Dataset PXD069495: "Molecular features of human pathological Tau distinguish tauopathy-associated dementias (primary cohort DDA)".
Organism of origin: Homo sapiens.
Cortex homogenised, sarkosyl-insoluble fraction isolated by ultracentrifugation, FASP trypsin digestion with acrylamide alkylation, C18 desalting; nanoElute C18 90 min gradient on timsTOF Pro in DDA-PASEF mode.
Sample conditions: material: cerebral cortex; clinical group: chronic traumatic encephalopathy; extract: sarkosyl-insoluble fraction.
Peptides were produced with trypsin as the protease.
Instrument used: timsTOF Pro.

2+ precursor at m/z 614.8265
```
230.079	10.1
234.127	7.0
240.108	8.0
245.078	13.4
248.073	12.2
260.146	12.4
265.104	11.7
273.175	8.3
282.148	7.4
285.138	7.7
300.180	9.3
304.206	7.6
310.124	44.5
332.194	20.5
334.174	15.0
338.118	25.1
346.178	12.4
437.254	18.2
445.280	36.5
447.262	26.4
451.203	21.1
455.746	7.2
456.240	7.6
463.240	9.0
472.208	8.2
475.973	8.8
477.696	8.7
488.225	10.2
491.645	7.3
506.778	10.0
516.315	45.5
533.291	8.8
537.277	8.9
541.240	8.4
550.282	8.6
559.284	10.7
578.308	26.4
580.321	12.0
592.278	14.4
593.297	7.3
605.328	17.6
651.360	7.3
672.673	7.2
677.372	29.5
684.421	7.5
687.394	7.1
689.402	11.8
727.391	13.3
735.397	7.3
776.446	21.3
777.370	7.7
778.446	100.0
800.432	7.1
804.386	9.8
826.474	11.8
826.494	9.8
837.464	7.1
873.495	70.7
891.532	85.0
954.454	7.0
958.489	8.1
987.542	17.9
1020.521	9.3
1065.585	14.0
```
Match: YC[Propionamide]IYVAIGQK, 0.99
Modified residues: propionamide on C2; Elemental formula: C57H89N13O15S; Calculated mass: 1227.6322 Da; Share of listed intensity explained: 42%; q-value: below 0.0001; From protein: ATP synthase F(1) complex subunit alpha, mitochondrial (ATP5F1A, P25705); Taxon: Homo sapiens; Residues whose order the peaks leave open: Y4-V5, G8-K10
Fragment matches:
mz,ion
332.194,y3+ +GQK
445.280,y4+ +I
516.315,y5+ +A
778.446,y7+ +YV
891.532,y8+ +I
1065.585,y9+ +C[Propionamide]
533.291,y9++
338.118,b2+ +YC[Propionamide]
451.203,b3+ +I
310.124,a2+
334.174,internal YVA
447.262,internal IYVA